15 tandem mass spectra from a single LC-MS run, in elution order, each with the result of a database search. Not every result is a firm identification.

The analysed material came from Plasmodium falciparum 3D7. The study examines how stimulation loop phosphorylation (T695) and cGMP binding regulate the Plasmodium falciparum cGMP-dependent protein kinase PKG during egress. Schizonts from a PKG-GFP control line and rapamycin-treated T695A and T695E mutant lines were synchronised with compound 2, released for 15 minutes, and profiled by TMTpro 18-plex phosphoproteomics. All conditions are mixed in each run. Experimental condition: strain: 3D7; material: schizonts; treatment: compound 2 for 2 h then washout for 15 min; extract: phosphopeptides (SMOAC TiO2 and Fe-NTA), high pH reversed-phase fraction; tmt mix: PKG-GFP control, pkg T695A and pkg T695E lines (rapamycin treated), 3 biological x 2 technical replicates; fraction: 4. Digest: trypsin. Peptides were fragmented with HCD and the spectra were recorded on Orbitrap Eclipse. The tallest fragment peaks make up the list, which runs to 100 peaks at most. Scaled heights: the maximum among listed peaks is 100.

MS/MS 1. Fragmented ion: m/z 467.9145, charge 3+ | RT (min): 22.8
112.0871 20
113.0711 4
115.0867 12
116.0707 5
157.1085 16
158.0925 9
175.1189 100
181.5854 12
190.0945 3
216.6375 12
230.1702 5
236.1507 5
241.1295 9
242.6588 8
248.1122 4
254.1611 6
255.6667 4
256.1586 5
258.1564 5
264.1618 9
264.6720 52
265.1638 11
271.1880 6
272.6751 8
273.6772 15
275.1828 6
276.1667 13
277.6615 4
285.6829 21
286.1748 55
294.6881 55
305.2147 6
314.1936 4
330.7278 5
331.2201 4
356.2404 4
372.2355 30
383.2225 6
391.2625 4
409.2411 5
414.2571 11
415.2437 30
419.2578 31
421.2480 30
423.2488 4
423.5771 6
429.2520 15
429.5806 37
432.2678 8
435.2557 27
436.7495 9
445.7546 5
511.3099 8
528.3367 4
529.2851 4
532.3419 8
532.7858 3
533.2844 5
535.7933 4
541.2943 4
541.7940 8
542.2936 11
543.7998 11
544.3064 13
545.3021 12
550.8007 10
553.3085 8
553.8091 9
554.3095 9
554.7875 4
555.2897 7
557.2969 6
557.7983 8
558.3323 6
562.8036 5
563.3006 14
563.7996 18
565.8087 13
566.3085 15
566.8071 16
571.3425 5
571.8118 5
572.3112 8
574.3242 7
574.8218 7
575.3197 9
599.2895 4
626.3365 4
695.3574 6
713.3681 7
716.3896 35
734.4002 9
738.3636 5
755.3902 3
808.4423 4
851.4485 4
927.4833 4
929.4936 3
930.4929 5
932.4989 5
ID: (tmtpro)-NLS(ph)DTRRR - 55%; (tmtpro)-NLS(ph)DRTRR - 10%; another sequence or form - 35%
These differ by one swap of neighbours.
Neutral mass: 1400.722 Da
What each peak is for the first candidate:
- 175.1189: y1 +R
- 331.2201: y2 +R
- 294.6881: y4^2 +TR
- 419.2578: b1 +(tmtpro)-N
- 532.3419: b2 +L
- 157.1085: y1-18
- 158.0925: y1-17
- 314.1936: y2-17
- 571.3425: y4-17
- 285.6829: y4-18^2
- 286.1748: y4-17^2
- 716.3896: b4-98
- 391.2625: a1
- 435.2557: p-98^3
- 414.2571: int TRR
- 529.2851: int DTRR
- 112.0871: imm(R-17)
- 305.2147: whole tag

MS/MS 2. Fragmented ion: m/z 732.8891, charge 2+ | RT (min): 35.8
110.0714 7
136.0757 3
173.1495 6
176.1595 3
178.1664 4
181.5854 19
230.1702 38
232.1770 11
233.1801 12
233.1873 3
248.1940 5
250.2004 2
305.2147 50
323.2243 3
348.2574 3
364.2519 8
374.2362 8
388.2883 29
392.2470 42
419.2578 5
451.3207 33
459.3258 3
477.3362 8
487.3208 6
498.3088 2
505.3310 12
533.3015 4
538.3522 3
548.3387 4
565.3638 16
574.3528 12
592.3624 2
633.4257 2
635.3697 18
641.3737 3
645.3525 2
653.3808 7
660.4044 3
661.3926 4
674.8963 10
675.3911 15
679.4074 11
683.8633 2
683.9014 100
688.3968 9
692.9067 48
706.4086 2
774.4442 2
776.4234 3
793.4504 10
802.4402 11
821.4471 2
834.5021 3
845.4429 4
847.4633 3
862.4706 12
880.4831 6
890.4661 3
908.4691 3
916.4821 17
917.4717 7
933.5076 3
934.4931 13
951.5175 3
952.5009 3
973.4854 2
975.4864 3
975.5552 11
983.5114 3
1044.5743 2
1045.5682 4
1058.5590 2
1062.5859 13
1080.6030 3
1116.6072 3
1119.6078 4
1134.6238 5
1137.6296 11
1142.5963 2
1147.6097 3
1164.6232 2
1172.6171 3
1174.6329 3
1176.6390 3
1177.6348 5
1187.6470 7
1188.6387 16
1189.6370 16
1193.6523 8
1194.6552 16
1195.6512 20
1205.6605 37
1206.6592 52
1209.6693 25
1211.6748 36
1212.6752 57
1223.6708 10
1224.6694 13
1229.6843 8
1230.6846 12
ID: (tmtpro)-SIS(ph)NNNK(tmtpro) - 95%
Modified residues: a TMTpro tag on the N-terminus, phosphorylation on S3 and a TMTpro tag on K7 | Bond coverage: 6 of 6 | Neutral mass: 1463.764 Da
What each peak is:
- 451.3207: y1 +K(tmtpro)
- 565.3638: y2 +N
- 679.4074: y3 +N
- 793.4504: y4 +N
- 392.2470: b1 +(tmtpro)-S
- 505.3310: b2 +I
- 548.3387: y2-17
- 661.3926: y3-18
- 776.4234: y4-17
- 862.4706: y5-98
- 975.5552: y6-98
- 487.3208: b2-18
- 574.3528: b3-98
- 688.3968: b4-98
- 802.4402: b5-98
- 916.4821: b6-98
- 364.2519: a1
- 477.3362: a2
- 683.9014: p-98^2
- 305.2147: whole tag

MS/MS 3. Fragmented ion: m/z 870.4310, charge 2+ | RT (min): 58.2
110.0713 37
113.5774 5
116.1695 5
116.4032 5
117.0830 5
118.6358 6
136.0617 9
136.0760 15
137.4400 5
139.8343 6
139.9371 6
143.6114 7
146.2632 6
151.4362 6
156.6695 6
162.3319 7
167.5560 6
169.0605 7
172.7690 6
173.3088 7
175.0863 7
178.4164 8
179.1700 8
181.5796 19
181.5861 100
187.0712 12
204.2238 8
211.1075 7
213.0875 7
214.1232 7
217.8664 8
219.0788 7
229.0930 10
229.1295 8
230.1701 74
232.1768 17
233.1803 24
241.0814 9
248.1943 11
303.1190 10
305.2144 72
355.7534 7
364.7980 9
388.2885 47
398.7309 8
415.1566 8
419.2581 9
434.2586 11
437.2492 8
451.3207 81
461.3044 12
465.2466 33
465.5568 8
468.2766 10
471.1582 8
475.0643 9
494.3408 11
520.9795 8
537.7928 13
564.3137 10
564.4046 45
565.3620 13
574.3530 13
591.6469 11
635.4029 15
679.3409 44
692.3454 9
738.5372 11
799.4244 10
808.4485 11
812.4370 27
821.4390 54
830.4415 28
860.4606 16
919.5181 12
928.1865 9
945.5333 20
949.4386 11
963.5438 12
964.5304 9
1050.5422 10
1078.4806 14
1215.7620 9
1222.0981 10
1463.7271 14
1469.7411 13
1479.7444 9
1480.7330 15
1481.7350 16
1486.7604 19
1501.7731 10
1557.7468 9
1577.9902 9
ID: (tmtpro)-C(cam)VDTS(ph)NDIK(tmtpro) - 30%; (tmtpro)-C(cam)VDT(ph)SNDIK(tmtpro) - 25%; another sequence or form - 45%
The fragments leave the site open.
Neutral mass: 1738.847 Da
What each peak is for the first candidate:
- 451.3207: y1 +K(tmtpro)
- 564.4046: y2 +I
- 465.2466: b1 +(tmtpro)-C(cam)
- 564.3137: b2 +V
- 679.3409: b3 +D
- 963.5438: y6-98
- 1078.4806: b7-98
- 437.2492: a1
- 821.4390: p-98^2
- 305.2144: whole tag

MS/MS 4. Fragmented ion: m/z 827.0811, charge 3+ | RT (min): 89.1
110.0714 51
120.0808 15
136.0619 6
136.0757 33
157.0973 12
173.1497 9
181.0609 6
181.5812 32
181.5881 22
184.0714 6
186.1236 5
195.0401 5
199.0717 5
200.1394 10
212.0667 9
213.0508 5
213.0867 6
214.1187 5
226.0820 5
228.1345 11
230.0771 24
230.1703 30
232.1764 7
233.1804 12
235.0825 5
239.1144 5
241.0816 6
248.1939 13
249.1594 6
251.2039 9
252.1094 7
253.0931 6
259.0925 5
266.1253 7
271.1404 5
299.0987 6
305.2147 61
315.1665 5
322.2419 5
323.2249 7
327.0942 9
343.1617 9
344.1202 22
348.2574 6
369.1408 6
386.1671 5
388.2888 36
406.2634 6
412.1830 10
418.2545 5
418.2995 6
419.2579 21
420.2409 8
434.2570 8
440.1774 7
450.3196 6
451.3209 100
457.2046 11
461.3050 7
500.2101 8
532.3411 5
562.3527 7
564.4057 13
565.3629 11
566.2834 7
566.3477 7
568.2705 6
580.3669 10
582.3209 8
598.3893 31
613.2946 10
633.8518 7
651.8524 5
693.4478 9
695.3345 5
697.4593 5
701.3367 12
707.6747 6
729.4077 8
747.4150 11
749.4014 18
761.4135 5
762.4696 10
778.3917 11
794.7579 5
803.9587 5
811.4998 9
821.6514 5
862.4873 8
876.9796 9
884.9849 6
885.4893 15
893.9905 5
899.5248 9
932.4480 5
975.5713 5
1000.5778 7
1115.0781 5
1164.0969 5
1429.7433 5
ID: (tmtpro)-DNNIYILMNC(cam)GWDDK(tmtpro) - 35%; another sequence or form - 65%
Neutral mass: 2478.221 Da
What each peak is:
- 451.3209: y1 +K(tmtpro)
- 566.3477: y2 +D
- 420.2409: b1 +(tmtpro)-D
- 761.4135: b4 +NNI
- 136.0757: imm(Y)
- 305.2147: whole tag

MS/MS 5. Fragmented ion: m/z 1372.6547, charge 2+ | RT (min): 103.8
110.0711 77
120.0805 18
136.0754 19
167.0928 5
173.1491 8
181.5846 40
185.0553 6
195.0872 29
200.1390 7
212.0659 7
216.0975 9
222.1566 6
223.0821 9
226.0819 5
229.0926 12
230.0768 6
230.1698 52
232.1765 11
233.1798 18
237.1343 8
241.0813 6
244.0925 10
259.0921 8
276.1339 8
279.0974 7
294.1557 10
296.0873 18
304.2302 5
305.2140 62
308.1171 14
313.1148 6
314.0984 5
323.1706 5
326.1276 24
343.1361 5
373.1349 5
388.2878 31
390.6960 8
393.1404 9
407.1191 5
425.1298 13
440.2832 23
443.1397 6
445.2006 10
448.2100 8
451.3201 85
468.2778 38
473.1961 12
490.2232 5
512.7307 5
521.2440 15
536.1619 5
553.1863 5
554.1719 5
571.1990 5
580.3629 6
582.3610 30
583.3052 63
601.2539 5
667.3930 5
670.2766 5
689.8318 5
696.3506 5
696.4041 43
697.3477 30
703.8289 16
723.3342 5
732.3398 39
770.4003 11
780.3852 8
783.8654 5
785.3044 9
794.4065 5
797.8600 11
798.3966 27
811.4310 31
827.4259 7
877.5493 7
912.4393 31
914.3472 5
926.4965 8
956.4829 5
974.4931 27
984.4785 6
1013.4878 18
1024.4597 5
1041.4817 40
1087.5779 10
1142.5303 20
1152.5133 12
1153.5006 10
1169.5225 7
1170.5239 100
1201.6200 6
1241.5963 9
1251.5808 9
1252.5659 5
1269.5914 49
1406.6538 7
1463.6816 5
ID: no reliable match
Neutral mass: 2743.295 Da

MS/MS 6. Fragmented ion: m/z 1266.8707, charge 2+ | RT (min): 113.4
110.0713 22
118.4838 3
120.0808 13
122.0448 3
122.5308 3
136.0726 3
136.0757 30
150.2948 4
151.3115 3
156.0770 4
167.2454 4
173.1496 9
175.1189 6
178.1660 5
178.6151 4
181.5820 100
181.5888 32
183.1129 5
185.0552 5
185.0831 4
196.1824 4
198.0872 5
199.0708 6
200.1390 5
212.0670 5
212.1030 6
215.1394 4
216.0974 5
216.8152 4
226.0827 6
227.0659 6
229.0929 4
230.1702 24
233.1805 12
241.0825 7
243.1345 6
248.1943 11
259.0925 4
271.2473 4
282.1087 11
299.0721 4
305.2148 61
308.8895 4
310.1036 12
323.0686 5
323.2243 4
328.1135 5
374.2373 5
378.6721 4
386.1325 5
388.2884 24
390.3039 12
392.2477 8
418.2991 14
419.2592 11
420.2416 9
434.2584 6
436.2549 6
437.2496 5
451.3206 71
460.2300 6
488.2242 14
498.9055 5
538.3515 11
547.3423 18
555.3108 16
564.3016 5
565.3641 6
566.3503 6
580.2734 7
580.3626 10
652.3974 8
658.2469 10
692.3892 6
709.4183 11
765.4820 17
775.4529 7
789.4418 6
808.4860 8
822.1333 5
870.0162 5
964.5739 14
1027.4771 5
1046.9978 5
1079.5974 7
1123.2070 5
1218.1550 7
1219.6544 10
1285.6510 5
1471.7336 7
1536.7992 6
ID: not identified
Neutral mass: 2531.727 Da

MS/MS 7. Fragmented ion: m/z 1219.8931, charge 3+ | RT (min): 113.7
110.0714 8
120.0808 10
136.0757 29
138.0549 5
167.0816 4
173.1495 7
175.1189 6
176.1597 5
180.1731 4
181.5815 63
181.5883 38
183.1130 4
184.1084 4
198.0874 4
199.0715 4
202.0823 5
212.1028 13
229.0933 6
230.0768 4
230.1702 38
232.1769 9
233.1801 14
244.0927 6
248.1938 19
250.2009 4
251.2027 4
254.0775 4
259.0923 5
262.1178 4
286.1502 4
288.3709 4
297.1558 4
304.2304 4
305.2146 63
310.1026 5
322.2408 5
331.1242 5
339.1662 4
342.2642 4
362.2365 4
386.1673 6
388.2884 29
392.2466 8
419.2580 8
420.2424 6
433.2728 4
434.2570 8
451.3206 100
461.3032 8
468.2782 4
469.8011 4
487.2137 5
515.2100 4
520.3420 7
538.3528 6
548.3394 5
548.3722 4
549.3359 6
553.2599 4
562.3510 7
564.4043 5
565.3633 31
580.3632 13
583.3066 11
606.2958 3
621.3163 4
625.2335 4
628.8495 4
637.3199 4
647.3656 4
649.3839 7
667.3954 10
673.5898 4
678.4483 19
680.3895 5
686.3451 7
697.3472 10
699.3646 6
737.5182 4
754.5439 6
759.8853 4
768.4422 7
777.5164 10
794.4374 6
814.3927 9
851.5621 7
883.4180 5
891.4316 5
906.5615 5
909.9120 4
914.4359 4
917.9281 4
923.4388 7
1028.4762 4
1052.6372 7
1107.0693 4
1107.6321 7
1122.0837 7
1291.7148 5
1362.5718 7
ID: (tmtpro)-SSGYDS(ph)SYNDLQSSS(ph)LPNPSSNEVLNK(tmtpro) - 20%; (tmtpro)-SSGYDS(ph)SYNDLQS(ph)SSLPNPSSNEVLNK(tmtpro) - 20%; (tmtpro)-SSGYDS(ph)SYNDLQSS(ph)SLPNPSSNEVLNK(tmtpro) - 15%; (tmtpro)-SSGYDSS(ph)YNDLQSSS(ph)LPNPSSNEVLNK(tmtpro) - 5%; another sequence or form - 40%
The fragments leave the site open.
Neutral mass: 3656.657 Da
What each peak is for the first candidate:
- 451.3206: y1 +K(tmtpro)
- 565.3633: y2 +N
- 678.4483: y3 +L
- 777.5164: y4 +V
- 906.5615: y5 +E
- 1107.6321: y7 +SN
- 1291.7148: y9 +PS
- 392.2466: b1 +(tmtpro)-S
- 699.3646: b4 +SGY
- 814.3927: b5 +D
- 548.3394: y2-17
- 883.4180: b6-98
- 1362.5718: b10-98
- 331.1242: int SNE
- 386.1673: int NPSS
- 515.2100: int PSSNE
- 136.0757: imm(Y)
- 305.2146: whole tag

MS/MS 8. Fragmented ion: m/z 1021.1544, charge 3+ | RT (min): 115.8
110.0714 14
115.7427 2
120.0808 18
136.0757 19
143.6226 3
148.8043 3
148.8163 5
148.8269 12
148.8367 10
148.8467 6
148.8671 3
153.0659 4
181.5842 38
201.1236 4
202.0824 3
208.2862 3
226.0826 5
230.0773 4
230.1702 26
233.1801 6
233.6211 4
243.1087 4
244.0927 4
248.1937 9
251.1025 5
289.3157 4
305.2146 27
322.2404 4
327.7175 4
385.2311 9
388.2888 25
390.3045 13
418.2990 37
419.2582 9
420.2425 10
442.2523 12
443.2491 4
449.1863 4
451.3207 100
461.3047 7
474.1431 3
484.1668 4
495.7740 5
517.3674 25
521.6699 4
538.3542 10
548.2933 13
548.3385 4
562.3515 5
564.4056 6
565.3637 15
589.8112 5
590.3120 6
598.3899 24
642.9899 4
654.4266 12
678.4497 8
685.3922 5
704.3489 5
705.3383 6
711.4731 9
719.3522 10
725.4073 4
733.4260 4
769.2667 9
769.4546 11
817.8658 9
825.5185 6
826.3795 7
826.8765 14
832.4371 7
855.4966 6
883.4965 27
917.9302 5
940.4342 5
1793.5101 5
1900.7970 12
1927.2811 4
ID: no confident match
Neutral mass: 3060.441 Da

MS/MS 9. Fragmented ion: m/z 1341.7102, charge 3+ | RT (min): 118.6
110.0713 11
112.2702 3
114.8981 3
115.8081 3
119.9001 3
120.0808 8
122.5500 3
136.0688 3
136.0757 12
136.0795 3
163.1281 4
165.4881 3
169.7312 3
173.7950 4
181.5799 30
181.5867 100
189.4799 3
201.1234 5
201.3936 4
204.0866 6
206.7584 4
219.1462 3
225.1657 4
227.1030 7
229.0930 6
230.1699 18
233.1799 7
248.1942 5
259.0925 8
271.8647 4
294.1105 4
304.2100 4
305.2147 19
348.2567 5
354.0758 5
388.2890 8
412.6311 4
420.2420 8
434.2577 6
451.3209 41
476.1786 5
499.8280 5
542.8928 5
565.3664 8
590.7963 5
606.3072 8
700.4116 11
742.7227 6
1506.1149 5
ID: no confident match
Neutral mass: 4022.109 Da

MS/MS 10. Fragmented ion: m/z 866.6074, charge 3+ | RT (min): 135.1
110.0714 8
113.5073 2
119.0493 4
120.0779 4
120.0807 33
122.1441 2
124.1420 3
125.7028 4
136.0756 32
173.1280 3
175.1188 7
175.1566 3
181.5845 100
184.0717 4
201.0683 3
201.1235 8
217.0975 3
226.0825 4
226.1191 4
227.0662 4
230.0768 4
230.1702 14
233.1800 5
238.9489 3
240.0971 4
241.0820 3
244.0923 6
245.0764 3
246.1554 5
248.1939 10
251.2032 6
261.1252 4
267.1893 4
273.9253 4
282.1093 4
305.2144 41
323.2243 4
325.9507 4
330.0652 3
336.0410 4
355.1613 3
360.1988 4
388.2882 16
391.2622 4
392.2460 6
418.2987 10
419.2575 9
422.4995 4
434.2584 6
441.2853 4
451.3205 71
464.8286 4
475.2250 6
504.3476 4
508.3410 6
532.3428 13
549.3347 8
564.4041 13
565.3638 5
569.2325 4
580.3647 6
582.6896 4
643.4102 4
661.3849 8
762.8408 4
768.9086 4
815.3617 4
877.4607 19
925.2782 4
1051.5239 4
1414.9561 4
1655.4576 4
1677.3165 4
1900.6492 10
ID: unknown
Neutral mass: 2596.800 Da

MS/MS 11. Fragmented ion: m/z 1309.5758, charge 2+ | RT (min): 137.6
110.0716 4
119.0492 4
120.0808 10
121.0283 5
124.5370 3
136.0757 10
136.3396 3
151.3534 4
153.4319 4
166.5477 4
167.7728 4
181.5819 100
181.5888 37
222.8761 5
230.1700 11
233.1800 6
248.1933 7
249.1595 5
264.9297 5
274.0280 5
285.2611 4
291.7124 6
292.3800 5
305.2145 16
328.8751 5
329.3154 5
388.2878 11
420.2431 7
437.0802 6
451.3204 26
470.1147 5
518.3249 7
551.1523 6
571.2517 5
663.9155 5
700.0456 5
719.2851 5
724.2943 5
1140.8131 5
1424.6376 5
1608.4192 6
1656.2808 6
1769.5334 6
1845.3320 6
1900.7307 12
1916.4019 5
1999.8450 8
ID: unidentified
Neutral mass: 2617.137 Da

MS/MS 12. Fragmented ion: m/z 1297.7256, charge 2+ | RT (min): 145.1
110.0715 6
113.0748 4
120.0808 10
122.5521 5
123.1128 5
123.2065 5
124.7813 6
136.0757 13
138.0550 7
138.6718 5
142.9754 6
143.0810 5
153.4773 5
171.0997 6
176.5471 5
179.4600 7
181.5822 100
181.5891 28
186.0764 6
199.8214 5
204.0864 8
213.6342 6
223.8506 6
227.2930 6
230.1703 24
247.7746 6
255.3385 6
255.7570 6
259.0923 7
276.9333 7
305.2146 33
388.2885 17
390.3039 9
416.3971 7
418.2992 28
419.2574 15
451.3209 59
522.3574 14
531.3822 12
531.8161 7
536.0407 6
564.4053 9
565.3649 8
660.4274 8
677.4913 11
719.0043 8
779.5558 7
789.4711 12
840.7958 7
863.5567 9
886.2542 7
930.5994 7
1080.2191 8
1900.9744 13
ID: (tmtpro)-LIEETQELNEVEADLIK(tmtpro) - 95%
Modified residues: a TMTpro tag on the N-terminus and a TMTpro tag on K17 | Bond coverage: 8 of 16 | Neutral mass: 2593.437 Da
What each peak is:
- 451.3209: y1 +K(tmtpro)
- 564.4053: y2 +I
- 677.4913: y3 +L
- 863.5567: y5 +AD
- 418.2992: b1 +(tmtpro)-L
- 531.3822: b2 +I
- 660.4274: b3 +E
- 789.4711: b4 +E
- 390.3039: a1
- 305.2146: whole tag

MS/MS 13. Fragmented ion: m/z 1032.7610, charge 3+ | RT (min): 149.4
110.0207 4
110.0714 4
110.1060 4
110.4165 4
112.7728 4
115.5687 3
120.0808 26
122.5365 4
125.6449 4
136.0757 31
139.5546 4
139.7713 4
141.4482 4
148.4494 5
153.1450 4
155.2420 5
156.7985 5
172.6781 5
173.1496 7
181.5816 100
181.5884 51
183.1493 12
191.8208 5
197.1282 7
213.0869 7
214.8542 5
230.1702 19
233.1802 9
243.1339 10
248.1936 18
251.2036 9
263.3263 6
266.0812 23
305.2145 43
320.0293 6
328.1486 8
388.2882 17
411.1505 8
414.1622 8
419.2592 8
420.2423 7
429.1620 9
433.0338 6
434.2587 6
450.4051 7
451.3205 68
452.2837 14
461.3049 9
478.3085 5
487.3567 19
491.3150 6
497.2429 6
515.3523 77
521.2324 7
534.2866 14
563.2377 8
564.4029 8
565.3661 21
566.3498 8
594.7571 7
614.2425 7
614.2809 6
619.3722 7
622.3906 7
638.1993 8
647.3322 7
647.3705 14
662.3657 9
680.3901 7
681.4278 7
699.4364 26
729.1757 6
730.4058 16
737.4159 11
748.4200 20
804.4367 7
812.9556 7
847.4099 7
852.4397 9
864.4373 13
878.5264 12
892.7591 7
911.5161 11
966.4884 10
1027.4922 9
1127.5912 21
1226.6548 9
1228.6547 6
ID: none found
Neutral mass: 3095.261 Da

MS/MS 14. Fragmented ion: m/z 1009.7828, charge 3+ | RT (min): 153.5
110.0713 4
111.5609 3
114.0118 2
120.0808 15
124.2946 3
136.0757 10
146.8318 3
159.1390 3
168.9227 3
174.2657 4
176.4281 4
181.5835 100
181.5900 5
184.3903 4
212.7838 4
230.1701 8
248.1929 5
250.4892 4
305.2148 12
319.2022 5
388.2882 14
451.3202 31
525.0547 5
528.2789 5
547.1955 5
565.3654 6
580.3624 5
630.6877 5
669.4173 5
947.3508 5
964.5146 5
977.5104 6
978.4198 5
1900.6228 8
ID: none found
Neutral mass: 3026.327 Da

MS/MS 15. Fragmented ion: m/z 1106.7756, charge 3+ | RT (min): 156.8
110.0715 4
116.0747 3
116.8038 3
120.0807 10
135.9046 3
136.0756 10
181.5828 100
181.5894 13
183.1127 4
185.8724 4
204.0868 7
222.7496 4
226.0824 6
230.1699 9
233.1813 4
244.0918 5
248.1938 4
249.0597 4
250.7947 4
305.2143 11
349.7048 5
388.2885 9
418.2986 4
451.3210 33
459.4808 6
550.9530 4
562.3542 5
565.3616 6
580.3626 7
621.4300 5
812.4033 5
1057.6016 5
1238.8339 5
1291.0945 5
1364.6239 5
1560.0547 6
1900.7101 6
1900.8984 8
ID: no peptide assigned
Neutral mass: 3317.305 Da